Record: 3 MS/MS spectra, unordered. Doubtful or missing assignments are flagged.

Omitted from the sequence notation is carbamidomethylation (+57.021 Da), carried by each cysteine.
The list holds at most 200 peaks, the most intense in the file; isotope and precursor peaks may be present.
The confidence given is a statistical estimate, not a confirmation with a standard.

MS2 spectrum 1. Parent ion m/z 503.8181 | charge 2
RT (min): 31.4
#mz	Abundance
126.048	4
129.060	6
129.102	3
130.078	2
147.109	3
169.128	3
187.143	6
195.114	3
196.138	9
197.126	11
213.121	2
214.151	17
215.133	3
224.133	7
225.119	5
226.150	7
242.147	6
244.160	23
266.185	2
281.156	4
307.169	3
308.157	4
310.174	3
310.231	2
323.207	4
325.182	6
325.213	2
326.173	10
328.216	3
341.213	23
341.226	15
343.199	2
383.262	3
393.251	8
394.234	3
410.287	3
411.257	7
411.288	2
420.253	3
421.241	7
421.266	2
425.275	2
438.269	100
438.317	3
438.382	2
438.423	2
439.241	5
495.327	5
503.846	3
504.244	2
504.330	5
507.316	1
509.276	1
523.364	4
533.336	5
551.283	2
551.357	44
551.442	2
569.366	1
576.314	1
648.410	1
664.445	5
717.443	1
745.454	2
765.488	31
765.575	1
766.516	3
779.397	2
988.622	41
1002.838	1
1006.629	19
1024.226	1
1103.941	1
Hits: unidentified

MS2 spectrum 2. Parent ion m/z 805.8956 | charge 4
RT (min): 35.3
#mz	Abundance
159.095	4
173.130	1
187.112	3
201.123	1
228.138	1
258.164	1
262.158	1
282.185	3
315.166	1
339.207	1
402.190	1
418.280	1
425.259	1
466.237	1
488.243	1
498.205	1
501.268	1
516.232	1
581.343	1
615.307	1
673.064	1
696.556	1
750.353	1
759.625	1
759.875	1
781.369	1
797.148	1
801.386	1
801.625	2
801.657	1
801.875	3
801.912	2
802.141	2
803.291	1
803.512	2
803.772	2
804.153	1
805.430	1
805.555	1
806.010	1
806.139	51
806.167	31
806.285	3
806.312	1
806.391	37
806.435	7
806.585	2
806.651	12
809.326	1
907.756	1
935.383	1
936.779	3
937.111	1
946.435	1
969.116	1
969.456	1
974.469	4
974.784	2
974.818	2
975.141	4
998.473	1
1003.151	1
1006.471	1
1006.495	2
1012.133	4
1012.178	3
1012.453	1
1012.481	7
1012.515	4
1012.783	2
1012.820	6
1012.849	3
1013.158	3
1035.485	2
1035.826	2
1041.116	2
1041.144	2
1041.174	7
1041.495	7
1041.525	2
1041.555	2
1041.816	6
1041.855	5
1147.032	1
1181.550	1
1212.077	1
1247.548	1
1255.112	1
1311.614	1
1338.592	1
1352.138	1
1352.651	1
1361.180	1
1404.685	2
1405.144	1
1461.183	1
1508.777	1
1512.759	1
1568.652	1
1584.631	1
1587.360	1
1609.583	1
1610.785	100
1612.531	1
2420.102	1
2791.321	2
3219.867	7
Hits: unknown

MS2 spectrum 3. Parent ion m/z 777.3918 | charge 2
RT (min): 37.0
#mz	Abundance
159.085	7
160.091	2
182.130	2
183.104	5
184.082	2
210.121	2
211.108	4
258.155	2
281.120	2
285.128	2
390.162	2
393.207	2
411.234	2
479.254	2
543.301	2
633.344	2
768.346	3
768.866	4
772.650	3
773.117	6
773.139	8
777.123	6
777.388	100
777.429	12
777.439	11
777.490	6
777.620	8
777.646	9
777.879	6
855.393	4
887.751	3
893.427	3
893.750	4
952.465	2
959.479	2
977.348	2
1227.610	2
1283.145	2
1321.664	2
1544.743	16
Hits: no confident match

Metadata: Material from Mus musculus was analysed. The study identifies urinary proteins that rise when proximal tubular endocytic uptake via megalin is lost. Urine from conditional megalin knockout mice was compared with control mice, and urine from cilastatin-treated C57BL/6J mice with vehicle-treated mice, with four mice per group and two injections per sample. The enzyme used for digestion was trypsin. The mass spectrometer was TripleTOF 5600.